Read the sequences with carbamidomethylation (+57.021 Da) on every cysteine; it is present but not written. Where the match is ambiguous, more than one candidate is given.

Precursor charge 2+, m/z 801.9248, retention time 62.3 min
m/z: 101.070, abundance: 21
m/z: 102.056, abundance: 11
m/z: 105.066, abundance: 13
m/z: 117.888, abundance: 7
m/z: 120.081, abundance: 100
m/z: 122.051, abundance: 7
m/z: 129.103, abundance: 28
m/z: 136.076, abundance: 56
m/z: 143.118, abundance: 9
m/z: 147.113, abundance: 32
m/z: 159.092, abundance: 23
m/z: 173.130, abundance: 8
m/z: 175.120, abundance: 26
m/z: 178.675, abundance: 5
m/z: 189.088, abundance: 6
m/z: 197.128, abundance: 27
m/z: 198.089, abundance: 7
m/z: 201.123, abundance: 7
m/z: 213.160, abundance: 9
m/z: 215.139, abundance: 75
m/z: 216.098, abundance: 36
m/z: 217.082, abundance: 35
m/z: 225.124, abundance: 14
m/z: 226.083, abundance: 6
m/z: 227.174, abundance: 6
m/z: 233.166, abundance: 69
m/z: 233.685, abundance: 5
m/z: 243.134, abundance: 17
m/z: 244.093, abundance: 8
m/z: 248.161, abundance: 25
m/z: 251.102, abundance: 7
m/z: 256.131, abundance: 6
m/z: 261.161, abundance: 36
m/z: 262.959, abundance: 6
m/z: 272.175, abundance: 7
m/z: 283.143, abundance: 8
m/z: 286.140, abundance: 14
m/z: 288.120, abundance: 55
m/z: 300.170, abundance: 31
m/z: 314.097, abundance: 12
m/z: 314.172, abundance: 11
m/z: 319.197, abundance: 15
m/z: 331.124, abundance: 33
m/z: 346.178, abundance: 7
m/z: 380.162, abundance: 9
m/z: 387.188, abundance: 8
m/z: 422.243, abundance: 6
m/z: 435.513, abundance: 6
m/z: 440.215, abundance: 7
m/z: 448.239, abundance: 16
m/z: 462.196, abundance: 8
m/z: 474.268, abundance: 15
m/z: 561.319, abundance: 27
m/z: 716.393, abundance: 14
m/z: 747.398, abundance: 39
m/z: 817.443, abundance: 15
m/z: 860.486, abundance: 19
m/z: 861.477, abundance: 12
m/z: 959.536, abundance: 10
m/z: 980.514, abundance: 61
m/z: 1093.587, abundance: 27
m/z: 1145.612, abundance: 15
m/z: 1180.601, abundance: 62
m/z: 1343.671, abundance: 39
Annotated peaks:
147.113  y1+ +K
248.161  y2+ +T
319.197  y3+ +A
448.239  y4+ +E
561.319  y5+ +I
747.398  y6+ +W
860.486  y7+ +L
1145.612  y10+ +DAV
243.134  b2+ +EL
129.103  y1-H2O+
1343.671  y12-NH3+
225.124  b2-H2O+
440.215  b4-H2O+
102.056  a1+
215.139  a2+
286.140  DAV internal
314.172  IEA internal
331.124  SQD internal
101.070  Imm-Q
159.092  Imm-W
Ranking:
  ELSQDAVLWIEATK (confidence 99%)
Modified residues: none
Formula: C72H115N17O24
Precursor mass error: +3.1 ppm
Precursor neutral mass: 1601.835 Da
Residues the ladder does not order: E1-L2, S3-Q4, D5-V7
Looks chimeric with: IFYSLYTLEAVER (2+), giving y1+ 175.120, b2+ 261.161, y4+ 474.268, y6+ 716.393, y7+ 817.443, y9+ 1093.587

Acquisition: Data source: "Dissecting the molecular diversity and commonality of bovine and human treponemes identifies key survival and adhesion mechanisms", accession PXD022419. Experimental condition: organism: Treponema pedis; material: cell pellet. Protein cleavage by trypsin. Run on Q Exactive.